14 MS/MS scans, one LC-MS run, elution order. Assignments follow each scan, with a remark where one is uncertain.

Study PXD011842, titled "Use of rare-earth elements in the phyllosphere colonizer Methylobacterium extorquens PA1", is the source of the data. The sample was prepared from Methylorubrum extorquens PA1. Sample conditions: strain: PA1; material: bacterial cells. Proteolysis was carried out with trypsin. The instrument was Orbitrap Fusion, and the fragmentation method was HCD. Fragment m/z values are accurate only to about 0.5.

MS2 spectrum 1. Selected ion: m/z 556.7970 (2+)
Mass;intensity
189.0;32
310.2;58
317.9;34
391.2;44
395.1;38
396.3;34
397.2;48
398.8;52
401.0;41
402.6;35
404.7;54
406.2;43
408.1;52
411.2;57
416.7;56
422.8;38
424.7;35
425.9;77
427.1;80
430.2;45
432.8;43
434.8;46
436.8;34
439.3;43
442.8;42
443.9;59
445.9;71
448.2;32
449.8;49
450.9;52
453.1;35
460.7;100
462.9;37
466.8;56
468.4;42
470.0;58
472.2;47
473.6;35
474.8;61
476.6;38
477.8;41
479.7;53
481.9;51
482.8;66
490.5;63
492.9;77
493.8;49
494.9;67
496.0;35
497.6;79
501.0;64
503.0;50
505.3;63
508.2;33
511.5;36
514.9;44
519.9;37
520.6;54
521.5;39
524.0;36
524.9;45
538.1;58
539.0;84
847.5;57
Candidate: none found
Measured neutral mass: 1111.579 Da

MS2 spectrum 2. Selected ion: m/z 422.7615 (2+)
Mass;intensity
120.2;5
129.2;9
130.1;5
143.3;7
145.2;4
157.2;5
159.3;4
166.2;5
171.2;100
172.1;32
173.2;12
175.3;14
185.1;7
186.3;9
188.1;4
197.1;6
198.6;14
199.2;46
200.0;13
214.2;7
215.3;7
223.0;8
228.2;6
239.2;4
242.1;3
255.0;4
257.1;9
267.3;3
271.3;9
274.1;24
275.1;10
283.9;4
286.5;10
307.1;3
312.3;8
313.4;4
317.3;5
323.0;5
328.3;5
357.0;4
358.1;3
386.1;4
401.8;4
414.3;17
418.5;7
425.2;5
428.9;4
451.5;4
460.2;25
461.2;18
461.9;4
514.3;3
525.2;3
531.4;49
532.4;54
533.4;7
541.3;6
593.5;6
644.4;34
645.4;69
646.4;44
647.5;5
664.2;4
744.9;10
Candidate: no confident match
Measured neutral mass: 843.508 Da

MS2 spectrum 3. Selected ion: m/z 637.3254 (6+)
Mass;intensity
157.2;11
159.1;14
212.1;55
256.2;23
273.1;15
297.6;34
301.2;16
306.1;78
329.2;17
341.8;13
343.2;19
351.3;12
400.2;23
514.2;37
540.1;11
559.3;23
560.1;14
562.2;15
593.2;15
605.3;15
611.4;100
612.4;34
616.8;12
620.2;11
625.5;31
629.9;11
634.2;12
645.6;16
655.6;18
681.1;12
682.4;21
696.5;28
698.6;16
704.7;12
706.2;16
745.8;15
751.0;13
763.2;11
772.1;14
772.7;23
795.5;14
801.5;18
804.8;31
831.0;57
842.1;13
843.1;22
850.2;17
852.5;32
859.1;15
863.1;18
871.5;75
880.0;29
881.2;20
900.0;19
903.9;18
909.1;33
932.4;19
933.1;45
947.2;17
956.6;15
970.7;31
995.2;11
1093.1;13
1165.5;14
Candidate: ASAALSPASTHQAAQQNGHQPSHRPGPEPLLAPNAGPR (prob. 90%)
Cleavages seen: 11 of 37
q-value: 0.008
Protein match: Cell division protein FtsZ (ftsZ, A0AAX3WBU7)
Measured neutral mass: 3817.909 Da
Residues the ladder does not order: A1-S2, L5-Q12, Q15-N17, G18-L30, G36-R38
Annotation: 157.2 y1-H2O, 159.1 b2, 212.1 b3-H2O, 301.2 b4, 329.2 y3, 341.8 y7 2+, 400.2 y4, 514.2 y5, 562.2 b12 2+, 611.4 y6, 612.4 y6 isotope, 682.4 y7, 795.5 y8, 852.5 y24 3+, 900.0 y26 3+, 1093.1 y21 2+

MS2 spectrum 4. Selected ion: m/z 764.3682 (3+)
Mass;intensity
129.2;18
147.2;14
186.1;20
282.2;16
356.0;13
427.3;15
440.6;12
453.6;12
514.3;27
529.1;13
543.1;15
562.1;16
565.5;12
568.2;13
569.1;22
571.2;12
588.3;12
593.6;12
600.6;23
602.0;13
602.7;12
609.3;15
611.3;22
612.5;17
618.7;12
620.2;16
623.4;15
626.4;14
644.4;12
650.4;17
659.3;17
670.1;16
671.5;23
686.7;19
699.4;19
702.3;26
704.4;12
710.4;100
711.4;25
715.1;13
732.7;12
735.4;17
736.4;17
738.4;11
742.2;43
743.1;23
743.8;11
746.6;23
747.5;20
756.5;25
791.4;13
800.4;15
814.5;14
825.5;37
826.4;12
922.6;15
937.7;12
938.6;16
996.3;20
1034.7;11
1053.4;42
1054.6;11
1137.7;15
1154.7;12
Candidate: no confident match
Measured neutral mass: 2290.083 Da

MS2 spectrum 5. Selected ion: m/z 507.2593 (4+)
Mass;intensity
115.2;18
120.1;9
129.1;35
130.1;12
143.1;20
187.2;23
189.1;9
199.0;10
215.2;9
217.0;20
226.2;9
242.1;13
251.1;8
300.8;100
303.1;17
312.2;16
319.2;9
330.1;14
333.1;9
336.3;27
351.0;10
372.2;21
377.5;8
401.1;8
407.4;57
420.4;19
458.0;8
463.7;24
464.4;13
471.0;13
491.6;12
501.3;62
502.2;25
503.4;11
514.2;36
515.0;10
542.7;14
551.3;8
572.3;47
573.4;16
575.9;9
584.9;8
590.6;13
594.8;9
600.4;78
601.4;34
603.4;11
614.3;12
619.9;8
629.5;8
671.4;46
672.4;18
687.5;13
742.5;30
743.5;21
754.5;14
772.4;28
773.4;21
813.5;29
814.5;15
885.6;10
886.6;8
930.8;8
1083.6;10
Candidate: AADAALGSRLADNM[+15.9949]LEVHR (prob. 45%); alternatively other (prob. 55%)
Measured neutral mass: 2025.008 Da
Annotation: 143.1 b2, 312.2 y2, 407.4 b9 2+, 463.7 b10 2+, 590.6 y16 3+, 614.3 b13 2+, 687.5 b14 2+, 813.5 b9, 814.5 b9 isotope

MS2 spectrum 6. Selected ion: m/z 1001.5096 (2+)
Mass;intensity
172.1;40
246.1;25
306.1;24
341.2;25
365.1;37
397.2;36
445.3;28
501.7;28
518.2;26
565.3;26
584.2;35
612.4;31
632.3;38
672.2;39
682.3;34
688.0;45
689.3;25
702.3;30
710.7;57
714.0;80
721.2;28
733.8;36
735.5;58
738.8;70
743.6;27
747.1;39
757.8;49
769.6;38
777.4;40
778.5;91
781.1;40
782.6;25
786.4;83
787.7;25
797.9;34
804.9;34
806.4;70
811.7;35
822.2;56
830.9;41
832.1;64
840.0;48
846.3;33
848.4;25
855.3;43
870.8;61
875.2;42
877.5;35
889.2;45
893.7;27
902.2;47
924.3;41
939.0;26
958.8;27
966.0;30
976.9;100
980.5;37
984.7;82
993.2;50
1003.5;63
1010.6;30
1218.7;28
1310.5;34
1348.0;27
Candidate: none found
Measured neutral mass: 2001.005 Da

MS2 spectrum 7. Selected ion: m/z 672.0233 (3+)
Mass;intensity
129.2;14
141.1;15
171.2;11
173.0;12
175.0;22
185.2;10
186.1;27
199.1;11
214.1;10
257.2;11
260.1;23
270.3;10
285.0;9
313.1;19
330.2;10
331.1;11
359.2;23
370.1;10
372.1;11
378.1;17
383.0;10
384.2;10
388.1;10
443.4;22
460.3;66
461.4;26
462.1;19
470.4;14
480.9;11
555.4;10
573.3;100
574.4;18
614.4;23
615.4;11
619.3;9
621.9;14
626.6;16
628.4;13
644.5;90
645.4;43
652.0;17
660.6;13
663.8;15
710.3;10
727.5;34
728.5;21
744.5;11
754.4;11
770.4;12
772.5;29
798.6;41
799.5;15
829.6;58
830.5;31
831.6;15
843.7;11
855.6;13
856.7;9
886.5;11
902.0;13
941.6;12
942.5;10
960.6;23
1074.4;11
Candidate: no confident match
Measured neutral mass: 2013.048 Da

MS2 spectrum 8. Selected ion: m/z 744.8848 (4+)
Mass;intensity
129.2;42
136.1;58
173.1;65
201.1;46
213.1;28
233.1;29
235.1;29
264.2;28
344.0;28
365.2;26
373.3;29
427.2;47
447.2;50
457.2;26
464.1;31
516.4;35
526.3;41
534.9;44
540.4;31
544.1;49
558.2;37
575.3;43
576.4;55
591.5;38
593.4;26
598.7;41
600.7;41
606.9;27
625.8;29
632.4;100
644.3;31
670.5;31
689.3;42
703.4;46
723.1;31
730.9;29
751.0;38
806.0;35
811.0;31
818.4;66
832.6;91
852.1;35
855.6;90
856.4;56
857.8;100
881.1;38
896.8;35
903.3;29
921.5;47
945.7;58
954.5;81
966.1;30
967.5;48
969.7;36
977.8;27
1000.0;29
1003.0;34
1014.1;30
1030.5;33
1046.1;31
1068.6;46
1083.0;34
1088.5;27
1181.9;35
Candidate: no reliable match
Measured neutral mass: 2975.510 Da

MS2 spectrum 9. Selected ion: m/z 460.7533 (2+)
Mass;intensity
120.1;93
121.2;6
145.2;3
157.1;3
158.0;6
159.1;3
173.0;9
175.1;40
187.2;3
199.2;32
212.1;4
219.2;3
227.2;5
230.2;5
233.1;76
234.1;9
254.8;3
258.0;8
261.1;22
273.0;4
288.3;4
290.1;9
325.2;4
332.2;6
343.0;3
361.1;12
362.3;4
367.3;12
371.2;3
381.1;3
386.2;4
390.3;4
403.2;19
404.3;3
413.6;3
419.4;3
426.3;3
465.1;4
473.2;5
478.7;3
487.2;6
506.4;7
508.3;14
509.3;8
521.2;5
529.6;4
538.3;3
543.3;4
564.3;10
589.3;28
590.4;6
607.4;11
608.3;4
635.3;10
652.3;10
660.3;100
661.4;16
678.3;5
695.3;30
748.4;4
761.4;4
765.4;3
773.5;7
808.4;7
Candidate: FLAWLDR (prob. 95%)
Cleavages seen: 5 of 6
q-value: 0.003
Measured neutral mass: 919.492 Da
Residues the ladder does not order: F1-L2
Annotation: 157.1 y1-H2O, 158.0 y1-NH3, 175.1 y1, 233.1 a2, 261.1 b2, 290.1 y2, 332.2 b3, 386.2 y3-NH3, 403.2 y3, 404.3 y3 isotope, 589.3 y4, 590.4 y4 isotope, 660.3 y5, 661.4 y5 isotope

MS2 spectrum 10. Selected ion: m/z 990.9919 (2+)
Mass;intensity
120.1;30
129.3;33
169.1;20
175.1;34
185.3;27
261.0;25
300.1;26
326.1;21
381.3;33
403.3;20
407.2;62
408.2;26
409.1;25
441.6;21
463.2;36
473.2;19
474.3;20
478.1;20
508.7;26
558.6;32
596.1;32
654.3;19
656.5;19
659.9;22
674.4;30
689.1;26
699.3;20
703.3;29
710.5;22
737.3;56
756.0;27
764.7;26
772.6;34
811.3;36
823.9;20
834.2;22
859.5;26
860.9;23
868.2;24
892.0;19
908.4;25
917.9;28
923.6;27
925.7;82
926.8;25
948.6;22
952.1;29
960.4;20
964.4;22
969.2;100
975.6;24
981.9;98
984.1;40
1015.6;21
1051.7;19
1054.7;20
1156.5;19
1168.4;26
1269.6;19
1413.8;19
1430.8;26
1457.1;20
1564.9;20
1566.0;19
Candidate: unknown
Measured neutral mass: 1979.969 Da

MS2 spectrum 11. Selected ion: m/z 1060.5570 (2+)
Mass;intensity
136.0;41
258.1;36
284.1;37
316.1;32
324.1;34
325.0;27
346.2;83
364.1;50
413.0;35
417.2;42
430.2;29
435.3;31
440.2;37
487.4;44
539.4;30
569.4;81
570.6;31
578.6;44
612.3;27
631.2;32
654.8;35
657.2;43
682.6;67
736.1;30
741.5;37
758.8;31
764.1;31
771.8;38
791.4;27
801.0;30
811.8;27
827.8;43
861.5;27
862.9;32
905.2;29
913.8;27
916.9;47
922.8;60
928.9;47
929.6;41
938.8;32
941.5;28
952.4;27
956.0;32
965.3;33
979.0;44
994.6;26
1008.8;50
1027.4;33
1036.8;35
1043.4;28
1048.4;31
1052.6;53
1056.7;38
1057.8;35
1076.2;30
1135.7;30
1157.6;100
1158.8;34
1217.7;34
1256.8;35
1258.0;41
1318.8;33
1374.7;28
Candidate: LSYLAC[+57.0215]GVVTSDGDLPLALR (prob. 90%)
Cleavages seen: 6 of 19
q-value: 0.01
Protein match: Crossover junction endodeoxyribonuclease RuvC (ruvC, A9W1B1)
Measured neutral mass: 2119.099 Da
Residues the ladder does not order: L1-Y3, L4-V8, S11-D14, P16-R20
Annotation: 136.0 imm. Y, 346.2 b3-H2O, 364.1 b3, 569.4 y5, 570.6 y5 isotope, 682.6 y6, 952.4 y9-NH3, 1056.7 y10, 1157.6 y11, 1158.8 y11 isotope, 1256.8 y12

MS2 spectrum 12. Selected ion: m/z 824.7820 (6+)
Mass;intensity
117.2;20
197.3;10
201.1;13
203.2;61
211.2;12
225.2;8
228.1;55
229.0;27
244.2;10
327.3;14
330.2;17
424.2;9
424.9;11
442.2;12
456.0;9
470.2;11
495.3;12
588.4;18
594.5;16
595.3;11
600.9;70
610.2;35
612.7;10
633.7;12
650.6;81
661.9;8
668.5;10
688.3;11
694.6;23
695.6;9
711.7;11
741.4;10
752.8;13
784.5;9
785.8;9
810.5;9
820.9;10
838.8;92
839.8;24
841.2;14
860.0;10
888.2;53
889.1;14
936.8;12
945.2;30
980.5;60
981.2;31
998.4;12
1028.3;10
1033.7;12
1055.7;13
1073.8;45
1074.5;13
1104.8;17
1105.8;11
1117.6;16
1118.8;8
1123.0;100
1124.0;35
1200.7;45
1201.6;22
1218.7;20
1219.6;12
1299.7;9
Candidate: no reliable match
Measured neutral mass: 4942.648 Da

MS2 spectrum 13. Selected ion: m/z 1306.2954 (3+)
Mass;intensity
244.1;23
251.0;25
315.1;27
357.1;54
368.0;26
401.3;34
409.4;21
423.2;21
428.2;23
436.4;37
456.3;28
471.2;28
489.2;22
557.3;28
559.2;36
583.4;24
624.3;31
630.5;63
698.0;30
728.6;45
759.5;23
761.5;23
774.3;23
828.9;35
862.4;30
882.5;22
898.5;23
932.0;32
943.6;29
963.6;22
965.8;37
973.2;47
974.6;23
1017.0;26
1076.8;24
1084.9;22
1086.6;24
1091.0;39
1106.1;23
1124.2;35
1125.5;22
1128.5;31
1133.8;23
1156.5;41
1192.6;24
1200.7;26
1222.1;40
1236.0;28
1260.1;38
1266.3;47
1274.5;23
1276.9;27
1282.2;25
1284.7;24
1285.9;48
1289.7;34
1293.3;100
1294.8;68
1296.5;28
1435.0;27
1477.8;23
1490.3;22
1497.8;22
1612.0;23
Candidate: not identified
Measured neutral mass: 3915.864 Da

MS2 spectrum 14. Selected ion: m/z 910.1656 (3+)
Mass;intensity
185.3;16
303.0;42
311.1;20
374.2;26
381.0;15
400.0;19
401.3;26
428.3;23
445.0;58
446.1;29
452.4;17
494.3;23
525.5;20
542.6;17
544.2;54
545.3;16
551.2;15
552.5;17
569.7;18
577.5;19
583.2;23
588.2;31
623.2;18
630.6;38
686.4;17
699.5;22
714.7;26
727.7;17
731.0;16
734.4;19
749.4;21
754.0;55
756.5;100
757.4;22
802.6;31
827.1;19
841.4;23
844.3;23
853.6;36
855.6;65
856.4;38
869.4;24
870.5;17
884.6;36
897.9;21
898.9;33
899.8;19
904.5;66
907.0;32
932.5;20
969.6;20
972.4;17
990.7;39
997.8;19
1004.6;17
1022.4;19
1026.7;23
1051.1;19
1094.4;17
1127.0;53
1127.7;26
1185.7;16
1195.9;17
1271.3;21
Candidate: AC[+57.0215]AAAPGPLVLVANEVGLGIVPDNALAR (prob. 90%)
Cleavages seen: 9 of 27
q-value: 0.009
Measured neutral mass: 2727.475 Da
Residues the ladder does not order: A1-A3, G7-V16, G17-I20, P22-D23, N24-A25, L26-R28
Annotation: 303.0 b3, 374.2 b4, 428.3 y8 2+, 445.0 b5, 544.2 y5, 545.3 y5 isotope, 756.5 y7, 757.4 y7 isotope, 855.6 y8, 856.4 y8 isotope, 904.5 p-H2O 3+, 1026.7 b22-H2O 2+, 1094.4 y22 2+, 1185.7 b25 2+, 1195.9 y12